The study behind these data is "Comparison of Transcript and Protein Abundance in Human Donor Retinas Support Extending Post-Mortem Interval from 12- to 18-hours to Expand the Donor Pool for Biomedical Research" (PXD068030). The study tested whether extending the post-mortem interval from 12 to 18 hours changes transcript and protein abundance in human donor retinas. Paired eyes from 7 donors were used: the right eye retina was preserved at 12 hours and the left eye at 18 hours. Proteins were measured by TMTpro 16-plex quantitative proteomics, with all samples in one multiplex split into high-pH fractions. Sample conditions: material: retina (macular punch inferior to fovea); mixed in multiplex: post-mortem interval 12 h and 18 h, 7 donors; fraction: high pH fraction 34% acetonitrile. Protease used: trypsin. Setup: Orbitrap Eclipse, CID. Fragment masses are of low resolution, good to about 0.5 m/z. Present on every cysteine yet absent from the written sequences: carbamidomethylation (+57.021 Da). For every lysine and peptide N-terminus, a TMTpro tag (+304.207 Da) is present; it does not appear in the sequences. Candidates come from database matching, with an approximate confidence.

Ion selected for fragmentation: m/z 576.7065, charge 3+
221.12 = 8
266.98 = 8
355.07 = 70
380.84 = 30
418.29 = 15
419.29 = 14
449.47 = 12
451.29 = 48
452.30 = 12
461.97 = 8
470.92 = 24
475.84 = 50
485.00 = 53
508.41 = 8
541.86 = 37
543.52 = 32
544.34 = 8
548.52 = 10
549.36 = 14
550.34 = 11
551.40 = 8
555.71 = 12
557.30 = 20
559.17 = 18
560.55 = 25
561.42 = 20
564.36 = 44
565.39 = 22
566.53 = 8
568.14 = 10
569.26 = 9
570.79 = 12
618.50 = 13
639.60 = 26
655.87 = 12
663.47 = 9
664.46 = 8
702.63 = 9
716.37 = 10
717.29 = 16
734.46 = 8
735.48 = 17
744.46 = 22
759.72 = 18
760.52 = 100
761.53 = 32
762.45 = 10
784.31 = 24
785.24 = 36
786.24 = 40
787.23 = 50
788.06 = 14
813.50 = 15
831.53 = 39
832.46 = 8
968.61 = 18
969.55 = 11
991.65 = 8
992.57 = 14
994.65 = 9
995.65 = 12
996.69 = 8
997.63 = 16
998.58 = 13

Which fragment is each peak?
y4^2 or y8^3 (380.84), b1 (418.29), y5^2 (449.47), y1 (451.29), y1+i (452.30), b7-18^2 (475.84), b7^2 (485.00), y2 (564.36), y9-18^2 (618.50), b10^2 (639.60), y10^2 (655.87), y3 (663.47), b5 (744.46), y4 (760.52), y4+i (761.53), b6-18 (813.50), b6 (831.53), b6+i (832.46), b7 (968.61), b7+i (969.55)

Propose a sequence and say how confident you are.
IGLGVSHPVLK (confidence 99%)

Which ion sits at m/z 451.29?
The annotation at m/z 451.29 is y1, which stands for the last residue (K), charge 1+.

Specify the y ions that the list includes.
y1, y2, y3, y4, y5 and y10.

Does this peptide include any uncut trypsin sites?
No.

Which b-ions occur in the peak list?
b1, b5, b6, b7 and b10.